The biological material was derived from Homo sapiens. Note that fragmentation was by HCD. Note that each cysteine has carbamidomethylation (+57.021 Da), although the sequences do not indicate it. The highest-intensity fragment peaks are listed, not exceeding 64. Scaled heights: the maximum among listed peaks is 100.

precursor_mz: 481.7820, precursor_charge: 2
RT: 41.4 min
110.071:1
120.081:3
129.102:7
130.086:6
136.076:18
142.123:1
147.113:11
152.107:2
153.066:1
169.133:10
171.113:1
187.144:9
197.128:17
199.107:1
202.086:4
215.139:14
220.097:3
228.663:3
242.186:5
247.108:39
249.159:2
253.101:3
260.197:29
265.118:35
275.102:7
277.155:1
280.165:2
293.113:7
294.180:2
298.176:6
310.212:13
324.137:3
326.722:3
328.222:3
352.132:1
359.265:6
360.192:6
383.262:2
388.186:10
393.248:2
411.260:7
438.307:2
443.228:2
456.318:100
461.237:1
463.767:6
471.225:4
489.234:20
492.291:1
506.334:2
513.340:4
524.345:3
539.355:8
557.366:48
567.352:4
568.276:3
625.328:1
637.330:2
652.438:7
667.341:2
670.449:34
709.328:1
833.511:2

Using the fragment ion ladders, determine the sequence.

The precursor at m/z 481.7820 with charge 2+ has a neutral mass of 961.549 Da.

Stepping through the y ions from the C-terminus, beginning from water plus a proton (19.018):
y1 147.113: +128.095 = K
y2 260.197: +113.084 = L/I
y3 359.265: +99.068 = V
y4 456.318: +97.053 = P
y5 557.366: +101.048 = T
y6 670.449: +113.083 = L/I
y7 833.511: +163.062 = Y
From the final y ion to the full peptide (MH+): 129.05 = E

With a calculated mass of 961.548 Da, EYLTPVLK is the matched peptide. The masses do not tell L from I, so that choice is not read from the ladders.

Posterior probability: 99%
Matched peaks:
- 129.10: y1-H2O
- 130.09: y1-NH3
- 136.08: immonium Y
- 147.11: y1
- 169.13: internal PV-CO
- 171.11: internal TP-CO
- 187.14: internal LT-CO
- 197.13: internal PV
- 199.11: internal TP
- 215.14: internal LT
- 228.66: y4^2
- 242.19: y2-H2O
- 249.16: internal YL-CO
- 260.20: y2
- 265.12: a2
- 275.10: b2-H2O
- 277.16: internal YL
- 280.17: internal TPV-H2O
- 293.11: b2
- 298.18: internal TPV
- 310.21: internal PVL
- 326.72: y6-H2O^2
- 359.27: y3
- 388.19: b3-H2O
- 411.26: internal LTPV
- 438.31: y4-H2O
- 456.32: y4
- 489.23: b4-H2O
- 539.36: y5-H2O
- 557.37: y5
- 652.44: y6-H2O
- 670.45: y6
- 833.51: y7